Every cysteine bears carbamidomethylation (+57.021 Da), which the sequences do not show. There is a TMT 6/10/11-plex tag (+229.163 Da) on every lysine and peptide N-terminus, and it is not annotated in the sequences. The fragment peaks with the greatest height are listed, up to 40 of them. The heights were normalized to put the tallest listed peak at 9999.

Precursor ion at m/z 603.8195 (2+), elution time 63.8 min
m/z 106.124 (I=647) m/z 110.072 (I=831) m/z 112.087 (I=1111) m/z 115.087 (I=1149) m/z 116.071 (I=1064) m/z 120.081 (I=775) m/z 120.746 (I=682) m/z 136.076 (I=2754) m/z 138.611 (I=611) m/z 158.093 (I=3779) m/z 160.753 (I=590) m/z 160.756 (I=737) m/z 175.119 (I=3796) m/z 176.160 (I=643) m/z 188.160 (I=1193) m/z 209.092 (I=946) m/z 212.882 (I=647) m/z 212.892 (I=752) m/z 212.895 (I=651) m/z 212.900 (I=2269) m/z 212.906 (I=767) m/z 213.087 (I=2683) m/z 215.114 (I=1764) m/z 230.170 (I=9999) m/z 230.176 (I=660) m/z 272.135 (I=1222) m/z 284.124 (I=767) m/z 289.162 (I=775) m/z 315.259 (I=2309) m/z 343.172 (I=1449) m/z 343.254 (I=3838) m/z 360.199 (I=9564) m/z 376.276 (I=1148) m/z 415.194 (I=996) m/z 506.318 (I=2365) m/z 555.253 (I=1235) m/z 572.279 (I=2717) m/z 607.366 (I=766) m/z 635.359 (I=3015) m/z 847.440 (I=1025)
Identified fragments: 175.119 y1 +R, 289.162 y3 +GG, 360.199 y4 +A, 572.279 y6 +PD, 343.254 b1 +L, 506.318 b2 +Y, 635.359 b3 +E, 847.440 b5 +PD, 158.093 y1-NH3, 215.114 y2-NH3, 272.135 y3-NH3, 343.172 y4-NH3, 555.253 y6-NH3, 315.259 a1, 607.366 a3, 213.087 internal PD, 284.124 internal PDA, 112.087 imm R-NH3, 136.076 imm Y, 230.170 intact tag
Assignment: LYEPDAGGR
Match probability: 99%
Alternatives: nothing close
PTMs: only the fixed ones | Chemical formula: C50[13C]4H84N13[15N]O17 | Theoretical neutral mass: 1205.6243 Da | Matched intensity: 76% | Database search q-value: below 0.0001 | Observed mass: 1205.624 Da | Order not fixed by the main ion series: P4-D5

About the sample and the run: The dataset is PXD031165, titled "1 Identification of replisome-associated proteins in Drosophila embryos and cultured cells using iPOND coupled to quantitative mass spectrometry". Source species: Drosophila melanogaster. Experimental condition: material: whole embryos; time: 3-5 h after egg laying (post-MZT); extract: iPOND streptavidin pull-down of EdU-labelled nascent chromatin; multiplexed conditions: EdU pulse and thymidine chase replicates. The protein sample was treated with trypsin for digestion. Fragmentation method: HCD.